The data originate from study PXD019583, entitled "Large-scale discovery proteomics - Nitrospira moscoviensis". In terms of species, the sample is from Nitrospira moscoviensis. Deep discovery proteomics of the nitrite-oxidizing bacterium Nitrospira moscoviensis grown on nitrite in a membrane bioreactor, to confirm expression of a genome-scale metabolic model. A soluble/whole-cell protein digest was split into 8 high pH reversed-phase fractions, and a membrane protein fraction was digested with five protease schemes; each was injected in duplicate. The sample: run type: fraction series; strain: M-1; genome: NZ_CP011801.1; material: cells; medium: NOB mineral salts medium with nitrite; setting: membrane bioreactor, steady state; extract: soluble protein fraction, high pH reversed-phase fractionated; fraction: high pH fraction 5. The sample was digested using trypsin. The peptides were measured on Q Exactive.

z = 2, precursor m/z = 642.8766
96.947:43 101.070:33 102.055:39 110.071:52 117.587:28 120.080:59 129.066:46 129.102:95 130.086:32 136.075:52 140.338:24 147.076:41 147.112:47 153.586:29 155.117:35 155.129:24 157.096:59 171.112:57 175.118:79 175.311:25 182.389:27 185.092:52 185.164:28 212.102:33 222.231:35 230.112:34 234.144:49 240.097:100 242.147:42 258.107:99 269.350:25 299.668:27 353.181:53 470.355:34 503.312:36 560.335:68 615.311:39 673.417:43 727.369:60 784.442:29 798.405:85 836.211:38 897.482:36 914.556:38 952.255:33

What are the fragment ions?
- immonium Q, 101.070
- a1, 102.055
- y1-H2O, 129.102
- y1-NH3, 130.086
- y1, 147.112
- a2, 230.112
- y2, 234.144
- b2-H2O, 240.097
- b2, 258.107
- b3-H2O, 353.181
- y5, 503.312
- y6, 560.335
- y7, 673.417
- y8-NH3, 784.442
- y9, 914.556

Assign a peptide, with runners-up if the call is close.
EQLLQLGLGVSK 99%

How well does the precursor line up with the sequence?
The error is -4.9 ppm, given a calculated m/z of 642.8797.